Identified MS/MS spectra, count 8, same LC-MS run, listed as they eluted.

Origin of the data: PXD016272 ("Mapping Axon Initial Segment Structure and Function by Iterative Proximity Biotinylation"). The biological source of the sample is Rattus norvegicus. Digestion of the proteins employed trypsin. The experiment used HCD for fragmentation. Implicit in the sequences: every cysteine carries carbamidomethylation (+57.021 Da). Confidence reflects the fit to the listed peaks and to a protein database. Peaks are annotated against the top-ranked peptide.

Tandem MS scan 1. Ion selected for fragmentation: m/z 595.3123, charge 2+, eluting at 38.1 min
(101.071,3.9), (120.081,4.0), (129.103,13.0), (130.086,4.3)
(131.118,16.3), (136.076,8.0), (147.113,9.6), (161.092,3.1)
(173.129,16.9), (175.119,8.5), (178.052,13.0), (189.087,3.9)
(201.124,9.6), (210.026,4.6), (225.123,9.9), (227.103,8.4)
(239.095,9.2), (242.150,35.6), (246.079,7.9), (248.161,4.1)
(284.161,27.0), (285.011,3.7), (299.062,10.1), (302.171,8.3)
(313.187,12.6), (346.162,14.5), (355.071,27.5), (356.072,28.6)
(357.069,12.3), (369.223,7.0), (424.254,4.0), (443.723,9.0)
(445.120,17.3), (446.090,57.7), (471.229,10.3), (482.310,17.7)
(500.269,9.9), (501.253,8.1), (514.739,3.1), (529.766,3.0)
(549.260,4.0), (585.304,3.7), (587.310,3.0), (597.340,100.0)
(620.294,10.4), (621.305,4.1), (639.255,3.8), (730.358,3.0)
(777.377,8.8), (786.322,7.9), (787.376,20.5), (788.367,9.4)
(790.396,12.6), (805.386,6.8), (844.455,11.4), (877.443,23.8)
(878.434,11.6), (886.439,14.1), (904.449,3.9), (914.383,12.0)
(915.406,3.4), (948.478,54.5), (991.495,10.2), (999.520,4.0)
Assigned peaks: {"imm Q": 101.071, "y1": 175.119, "b2-NH3": 225.123, "b2": 242.150, "b3": 313.187, "y11-H2O++": 529.766, "y5": 549.260, "y6": 620.294, "y8": 790.396, "y9": 877.443, "y10": 948.478}
Rank 1: LQASGLASESAR, probability 0.99
Matched intensity: 21% | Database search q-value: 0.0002 | Source protein: Adenomatous polyposis coli protein (Apc, P70478) | Location: 1334-1345

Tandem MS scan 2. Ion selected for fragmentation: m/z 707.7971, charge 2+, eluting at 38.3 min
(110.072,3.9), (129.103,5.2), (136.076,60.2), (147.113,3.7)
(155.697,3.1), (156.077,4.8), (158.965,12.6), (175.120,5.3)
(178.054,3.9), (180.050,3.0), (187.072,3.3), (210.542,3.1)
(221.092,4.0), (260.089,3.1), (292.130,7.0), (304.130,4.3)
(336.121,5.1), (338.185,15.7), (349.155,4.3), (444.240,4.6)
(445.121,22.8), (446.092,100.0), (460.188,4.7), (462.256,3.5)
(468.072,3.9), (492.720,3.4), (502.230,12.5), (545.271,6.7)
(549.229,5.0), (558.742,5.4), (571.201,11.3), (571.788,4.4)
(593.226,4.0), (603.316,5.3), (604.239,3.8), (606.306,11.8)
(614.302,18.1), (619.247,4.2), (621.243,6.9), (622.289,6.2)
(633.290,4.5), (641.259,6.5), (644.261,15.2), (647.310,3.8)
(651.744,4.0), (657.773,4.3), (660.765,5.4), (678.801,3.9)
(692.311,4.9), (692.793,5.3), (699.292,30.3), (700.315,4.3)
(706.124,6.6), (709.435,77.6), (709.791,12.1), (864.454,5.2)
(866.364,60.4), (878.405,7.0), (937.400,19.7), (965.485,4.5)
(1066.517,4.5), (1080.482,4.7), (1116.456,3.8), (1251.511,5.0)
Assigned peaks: {"imm Y": 136.076, "y1": 175.120, "b2": 187.072, "y2": 338.185, "b4-H2O": 460.188, "b5": 549.229, "p-NH3++": 699.292, "y7": 866.364, "y8": 937.400}
Rank 1: EGYQAPSNDDYR, probability 0.90
Matched intensity: 29% | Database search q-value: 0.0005

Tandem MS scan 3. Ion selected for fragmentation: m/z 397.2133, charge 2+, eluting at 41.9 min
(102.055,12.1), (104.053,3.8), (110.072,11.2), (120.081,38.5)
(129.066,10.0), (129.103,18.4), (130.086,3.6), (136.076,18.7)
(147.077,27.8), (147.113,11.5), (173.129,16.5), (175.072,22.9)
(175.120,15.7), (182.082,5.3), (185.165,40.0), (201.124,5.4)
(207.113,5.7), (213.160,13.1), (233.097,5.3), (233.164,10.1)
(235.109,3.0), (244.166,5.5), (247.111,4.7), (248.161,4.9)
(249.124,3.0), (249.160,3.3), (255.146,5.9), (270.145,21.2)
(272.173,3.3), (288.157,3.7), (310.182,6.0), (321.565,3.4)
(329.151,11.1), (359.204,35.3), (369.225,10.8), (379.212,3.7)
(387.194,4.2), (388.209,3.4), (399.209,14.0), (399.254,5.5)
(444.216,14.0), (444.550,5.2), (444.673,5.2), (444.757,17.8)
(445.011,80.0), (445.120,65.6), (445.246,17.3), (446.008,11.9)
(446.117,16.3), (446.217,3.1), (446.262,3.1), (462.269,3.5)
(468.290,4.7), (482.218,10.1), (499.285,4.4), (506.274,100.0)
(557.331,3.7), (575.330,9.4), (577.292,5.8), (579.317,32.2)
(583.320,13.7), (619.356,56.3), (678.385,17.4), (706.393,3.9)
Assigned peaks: {"imm F": 120.081, "a2": 147.077, "b2": 175.072, "y1": 175.120, "y2-NH3": 255.146, "b3-H2O": 270.145, "y2": 272.173, "b3": 288.157, "y5++": 310.182, "y3": 359.204, "p-H2O++": 388.209, "internal LFSP": 445.246, "y4": 506.274, "y5": 619.356, "y6": 706.393}
Rank 1: SSLFSPR, probability 0.99
Matched intensity: 38% | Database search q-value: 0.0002

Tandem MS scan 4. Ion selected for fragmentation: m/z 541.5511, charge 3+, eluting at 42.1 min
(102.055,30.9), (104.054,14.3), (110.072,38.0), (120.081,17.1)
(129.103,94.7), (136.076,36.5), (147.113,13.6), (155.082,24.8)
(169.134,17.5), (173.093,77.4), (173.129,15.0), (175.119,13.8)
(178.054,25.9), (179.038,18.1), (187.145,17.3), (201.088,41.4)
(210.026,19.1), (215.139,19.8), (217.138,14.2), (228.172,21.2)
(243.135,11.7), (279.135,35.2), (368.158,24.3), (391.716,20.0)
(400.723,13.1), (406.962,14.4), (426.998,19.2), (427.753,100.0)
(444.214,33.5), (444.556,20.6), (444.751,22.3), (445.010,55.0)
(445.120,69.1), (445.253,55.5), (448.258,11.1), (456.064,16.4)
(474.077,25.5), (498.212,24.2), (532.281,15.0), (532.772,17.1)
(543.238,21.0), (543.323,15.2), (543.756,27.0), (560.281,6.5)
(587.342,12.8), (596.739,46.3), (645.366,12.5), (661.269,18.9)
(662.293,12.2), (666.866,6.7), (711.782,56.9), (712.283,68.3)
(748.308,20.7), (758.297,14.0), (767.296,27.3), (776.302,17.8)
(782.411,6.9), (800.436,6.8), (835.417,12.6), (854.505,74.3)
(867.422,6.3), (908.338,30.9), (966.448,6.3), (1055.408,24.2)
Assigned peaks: {"imm E": 102.055, "imm H": 110.072, "imm F": 120.081, "imm Y": 136.076, "a2": 173.093, "y1": 175.119, "b2": 201.088, "internal TEH": 368.158, "y3": 498.212, "y8++": 596.739, "y4": 661.269, "y10++": 711.782, "y10++ isotope": 712.283, "y5": 748.308, "y11-H2O++": 767.296, "y11++": 776.302, "y6": 908.338, "y7": 1055.408}
Rank 1: AETEHFCSYCYR, probability 0.99
Matched intensity: 36% | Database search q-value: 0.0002 | Source protein: ubiquitinyl hydrolase 1 (Otud7a, A0ABK0LYK0) | Location: 912-923

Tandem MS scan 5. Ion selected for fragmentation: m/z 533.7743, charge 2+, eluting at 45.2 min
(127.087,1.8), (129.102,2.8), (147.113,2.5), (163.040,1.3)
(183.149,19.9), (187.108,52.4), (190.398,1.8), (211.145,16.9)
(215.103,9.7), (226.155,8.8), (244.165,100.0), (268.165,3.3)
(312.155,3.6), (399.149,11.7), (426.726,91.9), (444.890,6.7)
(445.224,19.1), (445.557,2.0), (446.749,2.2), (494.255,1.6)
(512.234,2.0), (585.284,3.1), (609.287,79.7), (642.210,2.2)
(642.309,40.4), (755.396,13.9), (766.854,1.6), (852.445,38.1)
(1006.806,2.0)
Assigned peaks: {"y1-H2O": 129.102, "y1": 147.113, "internal PL-CO": 183.149, "a2": 187.108, "internal PL": 211.145, "b2": 215.103, "y2-H2O": 226.155, "y2": 244.165, "internal PLG": 268.165, "b3": 312.155, "internal GPED": 399.149, "y8++": 426.726, "y5": 585.284, "internal PLGPED": 609.287, "y6": 642.309, "y7": 755.396, "y8": 852.445}
Rank 1: DVPLGPEDPK, probability 0.99
Matched intensity: 92% | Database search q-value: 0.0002 | Source protein: Neurofascin (Nfasc, P97685) | Location: 1146-1155

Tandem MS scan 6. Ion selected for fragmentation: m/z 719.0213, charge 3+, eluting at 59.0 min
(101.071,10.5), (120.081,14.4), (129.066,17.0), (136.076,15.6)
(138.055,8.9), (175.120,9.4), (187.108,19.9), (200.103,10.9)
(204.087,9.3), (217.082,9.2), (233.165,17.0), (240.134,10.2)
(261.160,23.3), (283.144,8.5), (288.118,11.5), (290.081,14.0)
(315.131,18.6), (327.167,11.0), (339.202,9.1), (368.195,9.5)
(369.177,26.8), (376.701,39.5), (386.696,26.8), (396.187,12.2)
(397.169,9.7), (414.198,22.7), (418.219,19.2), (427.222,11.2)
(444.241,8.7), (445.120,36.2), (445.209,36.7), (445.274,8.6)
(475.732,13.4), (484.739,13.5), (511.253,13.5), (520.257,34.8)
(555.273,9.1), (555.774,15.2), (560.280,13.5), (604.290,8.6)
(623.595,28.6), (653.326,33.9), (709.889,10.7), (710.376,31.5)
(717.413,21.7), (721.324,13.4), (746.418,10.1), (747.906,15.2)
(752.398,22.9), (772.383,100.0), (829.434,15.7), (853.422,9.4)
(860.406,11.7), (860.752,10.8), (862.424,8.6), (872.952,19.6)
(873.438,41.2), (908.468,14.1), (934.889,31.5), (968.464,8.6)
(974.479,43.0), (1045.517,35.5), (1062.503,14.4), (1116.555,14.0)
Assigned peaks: {"a1": 101.071, "b2": 200.103, "internal PAA": 240.134, "internal TDA": 288.118, "b3": 315.131, "internal VPAA": 339.202, "internal PAAE": 369.177, "y8++": 386.696, "b4-H2O": 396.187, "b4-NH3": 397.169, "b4": 414.198, "b5": 511.253, "y6": 604.290, "b7": 653.326, "b8": 752.398, "y8": 772.383, "y19-H2O++": 862.424, "y9": 873.438, "b10": 968.464, "y10": 974.479, "y11": 1045.517, "y12": 1116.555}
Rank 1: QADVPAAVTDAAATTPAAEDAAK, probability 0.99
Matched intensity: 41% | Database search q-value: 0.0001 | Source protein: Neuromodulin (Gap43, P07936) | Location: 158-180

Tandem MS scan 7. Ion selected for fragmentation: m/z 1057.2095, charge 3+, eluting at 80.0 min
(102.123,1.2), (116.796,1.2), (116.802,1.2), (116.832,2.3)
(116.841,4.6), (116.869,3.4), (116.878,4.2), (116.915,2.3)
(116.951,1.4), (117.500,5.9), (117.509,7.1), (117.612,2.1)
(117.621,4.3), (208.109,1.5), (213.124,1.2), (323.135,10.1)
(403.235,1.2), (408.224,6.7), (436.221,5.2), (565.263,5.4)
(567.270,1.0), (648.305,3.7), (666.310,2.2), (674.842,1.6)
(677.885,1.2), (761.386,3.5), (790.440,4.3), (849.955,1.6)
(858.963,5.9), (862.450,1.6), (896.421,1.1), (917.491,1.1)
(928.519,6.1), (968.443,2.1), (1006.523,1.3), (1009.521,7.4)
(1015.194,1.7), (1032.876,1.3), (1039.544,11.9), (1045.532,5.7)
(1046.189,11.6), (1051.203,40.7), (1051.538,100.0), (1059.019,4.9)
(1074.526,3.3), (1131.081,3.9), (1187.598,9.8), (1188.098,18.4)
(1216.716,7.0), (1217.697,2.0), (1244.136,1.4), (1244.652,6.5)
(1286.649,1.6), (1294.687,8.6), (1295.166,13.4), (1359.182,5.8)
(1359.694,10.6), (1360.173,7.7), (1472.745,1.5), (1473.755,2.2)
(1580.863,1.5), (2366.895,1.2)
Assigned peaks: {"b2-H2O": 208.109, "b3-NH3": 323.135, "b4-NH3": 436.221, "b5-NH3": 565.263, "b6-NH3": 666.310, "y14++": 790.440, "y15-H2O++": 849.955, "y15++": 858.963, "b16-H2O++": 968.443, "b9-NH3": 1006.523, "y17++": 1009.521, "p-H2O+++": 1051.203, "p-NH3+++": 1051.538, "y20++": 1187.598, "y20++ isotope": 1188.098, "y11": 1216.716, "y21++": 1244.136, "y22++": 1294.687, "y23++": 1359.182, "y23++ isotope": 1359.694, "y25++": 1472.745}
Rank 1: QPNLETINLEWDHPEHPNGILIGYTLR, probability 0.90
Matched intensity: 62% | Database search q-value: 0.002 | Source protein: Neurofascin (Nfasc, P97685) | Location: 835-861

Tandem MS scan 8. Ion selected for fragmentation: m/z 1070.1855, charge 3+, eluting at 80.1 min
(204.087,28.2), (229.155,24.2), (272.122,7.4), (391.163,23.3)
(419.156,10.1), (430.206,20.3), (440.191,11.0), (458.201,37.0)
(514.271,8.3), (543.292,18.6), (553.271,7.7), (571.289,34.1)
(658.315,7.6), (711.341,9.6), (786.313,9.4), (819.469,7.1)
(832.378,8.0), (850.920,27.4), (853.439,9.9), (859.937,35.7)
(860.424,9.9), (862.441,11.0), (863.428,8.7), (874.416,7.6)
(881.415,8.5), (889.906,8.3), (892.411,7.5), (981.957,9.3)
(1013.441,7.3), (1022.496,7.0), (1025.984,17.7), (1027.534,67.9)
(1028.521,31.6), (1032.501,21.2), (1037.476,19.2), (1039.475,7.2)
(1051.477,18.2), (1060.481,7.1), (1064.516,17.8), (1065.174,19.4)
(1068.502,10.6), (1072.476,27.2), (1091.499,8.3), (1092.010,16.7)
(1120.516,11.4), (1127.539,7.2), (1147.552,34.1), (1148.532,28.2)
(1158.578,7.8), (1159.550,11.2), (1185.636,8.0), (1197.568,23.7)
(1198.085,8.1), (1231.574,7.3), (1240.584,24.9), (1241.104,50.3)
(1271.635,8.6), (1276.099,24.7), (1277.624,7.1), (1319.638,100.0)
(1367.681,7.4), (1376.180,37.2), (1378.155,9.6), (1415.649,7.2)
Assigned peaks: {"b3": 272.122, "a4": 430.206, "b4-H2O": 440.191, "b4": 458.201, "y9++": 514.271, "a5": 543.292, "b5-H2O": 553.271, "b5": 571.289, "b6": 658.315, "b7-H2O": 711.341, "b20++": 1025.984, "y9": 1027.534, "y19++": 1032.501, "p-NH3+++": 1064.516, "b21++": 1091.499, "b21++ isotope": 1092.010, "b11-H2O": 1127.539, "y21++": 1147.552, "y10": 1158.578, "y23-H2O++": 1231.574, "y23++": 1240.584, "y24++": 1276.099, "y25++": 1319.638, "y26-NH3++": 1367.681, "y26++": 1376.180, "y13": 1415.649}
Rank 1: SPSWISASVTEPLEHTAGEAMPPVEEVTEK, probability 0.90
Matched intensity: 50% | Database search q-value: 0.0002 | Source protein: A-kinase anchor protein 12 (Akap12, Q5QD51) | Location: 890-919